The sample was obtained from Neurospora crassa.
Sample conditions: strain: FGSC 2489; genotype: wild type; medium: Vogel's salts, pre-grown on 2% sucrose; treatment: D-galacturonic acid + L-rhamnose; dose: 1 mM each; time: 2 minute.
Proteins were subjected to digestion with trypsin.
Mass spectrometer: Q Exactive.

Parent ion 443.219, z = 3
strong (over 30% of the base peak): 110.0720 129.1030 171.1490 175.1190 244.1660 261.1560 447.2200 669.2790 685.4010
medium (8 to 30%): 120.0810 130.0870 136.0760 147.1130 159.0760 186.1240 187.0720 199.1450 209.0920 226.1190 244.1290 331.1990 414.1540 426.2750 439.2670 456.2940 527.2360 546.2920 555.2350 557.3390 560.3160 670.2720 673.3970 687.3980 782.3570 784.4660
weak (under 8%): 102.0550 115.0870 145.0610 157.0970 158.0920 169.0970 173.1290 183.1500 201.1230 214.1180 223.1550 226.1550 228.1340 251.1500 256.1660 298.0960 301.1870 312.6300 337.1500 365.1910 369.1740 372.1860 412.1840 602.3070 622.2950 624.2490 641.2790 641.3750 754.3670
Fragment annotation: y1 +K at 147.1130, y2 +N at 261.1560, y4 +GE at 447.2200, y5 +V at 546.2920, b2 +SG at 145.0610, b5 +C[+57.0215]HI at 555.2350, b6 +N at 669.2790, b7 +I at 782.3570, y1-H2O at 129.1030, y1-NH3 at 130.0870, y2-NH3 at 244.1290, y3-H2O at 372.1860, a5 at 527.2360, a6 at 641.2790, a7 at 754.3670, HIN internal at 365.1910, imm E at 102.0550, imm H at 110.0720
Rank 1: SGC[+57.0215]HINIVGENK (99%)
Modifications: carbamidomethylation on C3; Molecular formula: C54H90N18O19S; Monoisotopic mass: 1326.6350 Da; Explained intensity: 34%; Cleavages seen: 7 of 11; Protein: Far upstream element-binding protein 2 (NCU09352, Q7S2N6); Organism: Neurospora crassa; Observed mass: 1326.635 Da; Stretches of unproven order: S1-G2, C3-I5, G9-E10